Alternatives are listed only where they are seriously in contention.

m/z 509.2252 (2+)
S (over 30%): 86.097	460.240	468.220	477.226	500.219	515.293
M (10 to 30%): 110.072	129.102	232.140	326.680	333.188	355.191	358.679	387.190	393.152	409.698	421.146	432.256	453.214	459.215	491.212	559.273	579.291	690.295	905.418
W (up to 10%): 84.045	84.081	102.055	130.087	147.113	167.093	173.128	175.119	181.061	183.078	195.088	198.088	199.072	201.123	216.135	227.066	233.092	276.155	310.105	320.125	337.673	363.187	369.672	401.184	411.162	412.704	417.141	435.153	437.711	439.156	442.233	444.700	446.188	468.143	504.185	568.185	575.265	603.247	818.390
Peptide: EDGHM[Oxidation]VTGR (0.99)
Calculated monoisotopic mass: 1016.4345 Da
Mass error: +1.3 ppm
Backbone bonds with an ion: 8 of 8
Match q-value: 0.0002
Species: Bos taurus
Precursor neutral mass: 1016.436 Da
Fragment assignments:
| m/z | ion |
|---|---|
| 500.22 | parent-H2O++ |
| 477.23 | parent-CH4SO++ |
| 515.29 | y_5-CH4SO |
| 387.19 | y_7++ |
| 432.26 | y_4 |
| 355.19 | y_7-CH4SO++ |
| 579.29 | y_5 |
| 333.19 | y_3 |
| 421.15 | b_4-H2O |
| 326.68 | y_6-CH4SO++ |
| 358.68 | y_6++ |
| 110.07 | immonium H |
| 232.14 | y_2 |
| 102.06 | a_1 |
| 412.70 | y_8-CH4SO++ |
| 444.70 | y_8++ |
| 175.12 | y_1 |
| 439.16 | b_4 |
| 411.16 | a_4 |
| 227.07 | b_2-H2O |
| 568.19 | b_5-H2O |
| 84.05 | immonium E-H2O |
Likely co-fragmented peptide: ISKDDPSEK/2 at m/z 509.76, with y_1 147.11, b_2 201.12, y_2 276.16, y_3 363.19, y_4 460.24, b_5 559.27, y_5 575.27, y_6 690.30, y_7 818.39, y_8 905.42

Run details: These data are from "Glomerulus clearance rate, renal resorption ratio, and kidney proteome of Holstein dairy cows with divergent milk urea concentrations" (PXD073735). Species of origin: Bos taurus. Sample details: strain: German Holstein; material: kidney cortex and medulla; medium: total mixed ration, 15% crude protein. The protein sample was treated with trypsin for digestion. The instrument was Q Exactive HF.